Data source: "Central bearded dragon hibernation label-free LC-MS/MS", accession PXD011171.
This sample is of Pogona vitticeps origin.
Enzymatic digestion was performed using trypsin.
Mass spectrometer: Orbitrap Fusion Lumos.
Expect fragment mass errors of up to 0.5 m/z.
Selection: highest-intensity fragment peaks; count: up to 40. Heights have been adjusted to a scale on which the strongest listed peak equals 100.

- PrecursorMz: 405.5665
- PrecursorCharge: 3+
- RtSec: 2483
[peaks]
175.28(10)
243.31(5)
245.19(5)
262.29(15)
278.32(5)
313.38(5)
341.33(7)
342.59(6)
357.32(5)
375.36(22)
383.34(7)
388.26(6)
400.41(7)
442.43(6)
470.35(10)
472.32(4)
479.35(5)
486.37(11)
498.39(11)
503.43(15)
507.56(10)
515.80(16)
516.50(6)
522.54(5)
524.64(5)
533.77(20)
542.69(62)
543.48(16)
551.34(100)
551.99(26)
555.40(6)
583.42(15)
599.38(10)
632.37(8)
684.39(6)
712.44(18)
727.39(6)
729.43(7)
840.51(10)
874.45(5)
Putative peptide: IARLEEQLSR
Confidence in the match: confident
Theoretical neutral mass: 1213.6779 Da; Bonds covered: 8 of 9; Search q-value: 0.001; Taxon: Pogona vitticeps; Measured neutral mass: 1213.678 Da; Residues whose order the peaks leave open: L4-E5
Labelled peaks: 551.34 = y9++, 375.36 = y3, 712.44 = b6, 515.80 = y8++, 262.29 = y2, 583.42 = b5, 503.43 = y4, 486.37 = y4-NH3, 175.28 = y1, 840.51 = b7, 632.37 = y5, 341.33 = b3, 245.19 = y2-NH3, 313.38 = a3, 874.45 = y7